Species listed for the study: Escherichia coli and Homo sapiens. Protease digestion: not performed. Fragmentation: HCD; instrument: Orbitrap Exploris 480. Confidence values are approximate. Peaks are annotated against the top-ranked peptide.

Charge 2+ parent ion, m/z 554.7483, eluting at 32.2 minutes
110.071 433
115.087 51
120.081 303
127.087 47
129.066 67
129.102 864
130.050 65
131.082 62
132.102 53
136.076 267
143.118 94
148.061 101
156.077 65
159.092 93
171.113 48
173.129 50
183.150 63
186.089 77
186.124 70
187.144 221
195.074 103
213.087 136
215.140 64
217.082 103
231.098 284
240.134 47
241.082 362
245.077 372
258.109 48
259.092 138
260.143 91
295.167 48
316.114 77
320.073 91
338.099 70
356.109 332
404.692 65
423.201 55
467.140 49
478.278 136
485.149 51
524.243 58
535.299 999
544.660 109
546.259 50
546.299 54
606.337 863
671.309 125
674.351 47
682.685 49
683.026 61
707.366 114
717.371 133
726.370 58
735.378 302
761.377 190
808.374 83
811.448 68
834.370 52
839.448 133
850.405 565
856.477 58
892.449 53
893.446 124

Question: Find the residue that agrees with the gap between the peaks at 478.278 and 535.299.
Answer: The peaks are 57.021 apart, matching glycine (G) with residue mass 57.021.

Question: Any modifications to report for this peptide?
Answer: No modification to report.

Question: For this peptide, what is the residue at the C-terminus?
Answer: Valine, written V.

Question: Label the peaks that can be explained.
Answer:
y4 478.278
y5 535.299
y6 606.337
y7 735.378
y8 850.405
b2 259.092
y7-H2O 717.371
b2-H2O 241.082
b3-H2O 356.109
b4-H2O 485.149
a2 231.098
internal AG 129.066
internal AGG 186.089
internal ED-CO 217.082
internal ED 245.077
internal EAG 258.109
internal DEA 316.114
immonium F 120.081

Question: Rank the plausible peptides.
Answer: EEDEAGGRFV [0.99]

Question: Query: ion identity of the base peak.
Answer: The peak at m/z 535.299 is y5: the last 5 residues (GGRFV), charge 1+.